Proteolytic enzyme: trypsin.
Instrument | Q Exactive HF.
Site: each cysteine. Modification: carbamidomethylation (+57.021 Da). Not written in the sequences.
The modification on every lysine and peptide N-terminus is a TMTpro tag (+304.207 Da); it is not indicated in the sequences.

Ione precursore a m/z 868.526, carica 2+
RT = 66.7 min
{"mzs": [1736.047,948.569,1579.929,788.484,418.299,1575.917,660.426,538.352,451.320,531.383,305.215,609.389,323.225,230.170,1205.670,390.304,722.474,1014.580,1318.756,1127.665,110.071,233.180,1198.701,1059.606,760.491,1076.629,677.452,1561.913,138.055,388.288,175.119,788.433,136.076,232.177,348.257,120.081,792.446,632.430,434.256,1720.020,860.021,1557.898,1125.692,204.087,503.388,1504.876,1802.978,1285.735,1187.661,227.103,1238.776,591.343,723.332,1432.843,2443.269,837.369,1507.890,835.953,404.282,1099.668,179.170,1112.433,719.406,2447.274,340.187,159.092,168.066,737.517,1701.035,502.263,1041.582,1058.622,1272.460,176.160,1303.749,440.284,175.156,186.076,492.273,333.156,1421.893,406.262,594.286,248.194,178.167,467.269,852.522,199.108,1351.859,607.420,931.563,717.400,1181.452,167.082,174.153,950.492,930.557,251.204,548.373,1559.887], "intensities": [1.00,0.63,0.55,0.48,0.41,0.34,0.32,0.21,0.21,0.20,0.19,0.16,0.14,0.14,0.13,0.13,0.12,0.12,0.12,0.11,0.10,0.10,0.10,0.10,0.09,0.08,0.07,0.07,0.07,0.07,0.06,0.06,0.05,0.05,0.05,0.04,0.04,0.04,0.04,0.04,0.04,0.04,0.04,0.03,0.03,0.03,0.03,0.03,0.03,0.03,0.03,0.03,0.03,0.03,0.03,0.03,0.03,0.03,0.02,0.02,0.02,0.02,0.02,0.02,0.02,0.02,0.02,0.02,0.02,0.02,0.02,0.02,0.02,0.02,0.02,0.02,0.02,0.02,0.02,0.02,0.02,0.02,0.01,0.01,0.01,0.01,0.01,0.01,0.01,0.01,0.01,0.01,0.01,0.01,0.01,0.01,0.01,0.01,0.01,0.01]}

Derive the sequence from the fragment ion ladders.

Taking the precursor at m/z 868.526 with its charge of 2+, we get a neutral mass of 1735.037 Da.

y series, read from the C-terminus, beginning at water plus a proton (19.018):
y1 451.320: +432.302 = K(+304.21)
y2 538.352: +87.032 = S
y3 609.389: +71.037 = A
y4 722.474: +113.085 = L/I
y6 948.569: +226.095 = possibly E + P (order not shown)
y7 1076.629: +128.060 = Q
y8 1205.670: +129.041 = E
y9 1318.756: +113.086 = L/I
MH+ exceeds the last y ion by 417.29, corresponding to L/I with the terminal +304.21

From the N-terminus, the b series, with one proton (1.007) as its origin:
b1 418.299: +417.292 = L/I with the terminal +304.21
b2 531.383: +113.084 = L/I
b3 660.426: +129.043 = E
b4 788.484: +128.058 = Q
b6 1014.580: +226.096 = possibly E + P (order not shown)
b7 1127.665: +113.085 = L/I
b8 1198.701: +71.036 = A
b9 1285.735: +87.034 = S
From the end of the b ladder to the whole peptide (MH+, less water): 432.30 = K(+304.21)

Combined: LLEQ[gap 226.096]LASK. These steps give only the mass of each gap. Mass does not tell L from I, so L stands for either.

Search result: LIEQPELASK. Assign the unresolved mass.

PE accounts for the 226.096 gap (calc. 226.095).
Whole peptide: calculated 1735.038 Da, measured 1735.037.

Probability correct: 0.99
Explained peaks: 199.108 internal-PE-CO | 227.103 internal-PE | 305.215 cleaved tag | 340.187 internal-PEL | 390.304 a1 | 418.299 b1 | 451.320 y1 | 503.388 a2 | 531.383 b2 | 538.352 y2 | 609.389 y3 | 632.430 a3 | 660.426 b3 | 722.474 y4 | 760.491 a4 | 788.484 b4 | 860.021 p-NH3++ | 930.557 y6-H2O | 931.563 y6-H2O iso1 | 948.569 y6 | 1014.580 b6 | 1058.622 y7-H2O | 1059.606 y7-NH3 | 1076.629 y7 | 1099.668 a7 | 1127.665 b7 | 1187.661 y8-H2O | 1198.701 b8 | 1205.670 y8 | 1285.735 b9 | 1318.756 y9 | 1736.047 p